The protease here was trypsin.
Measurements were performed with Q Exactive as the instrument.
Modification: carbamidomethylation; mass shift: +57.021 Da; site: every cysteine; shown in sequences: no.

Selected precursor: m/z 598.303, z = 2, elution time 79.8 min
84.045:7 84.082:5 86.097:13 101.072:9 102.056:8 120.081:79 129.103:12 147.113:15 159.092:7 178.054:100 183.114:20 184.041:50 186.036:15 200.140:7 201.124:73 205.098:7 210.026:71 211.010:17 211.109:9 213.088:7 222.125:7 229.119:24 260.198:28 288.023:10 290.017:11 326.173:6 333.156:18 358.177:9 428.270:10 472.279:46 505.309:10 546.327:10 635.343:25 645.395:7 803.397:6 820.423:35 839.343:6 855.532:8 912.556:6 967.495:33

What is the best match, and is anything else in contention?
1. EVFGQYPDIK	99%

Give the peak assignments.
84.045 -> immonium E-H2O | 84.082 -> immonium K-NH3 | 86.097 -> immonium L/I | 101.072 -> immonium Q | 102.056 -> a1 | 120.081 -> immonium F | 129.103 -> y1-H2O | 147.113 -> y1 | 201.124 -> a2 | 205.098 -> int(FG) | 211.109 -> b2-H2O | 213.088 -> int(PD) | 229.119 -> b2 | 260.198 -> y2 | 326.173 -> int(PDI) | 333.156 -> int(FGQ) | 358.177 -> b3-H2O | 472.279 -> y4 | 635.343 -> y5 | 803.397 -> y7-NH3 | 820.423 -> y7 | 967.495 -> y8

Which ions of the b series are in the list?
b2.

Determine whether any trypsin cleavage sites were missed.
No missed cleavages.

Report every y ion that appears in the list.
y1, y2, y4, y5, y7 and y8.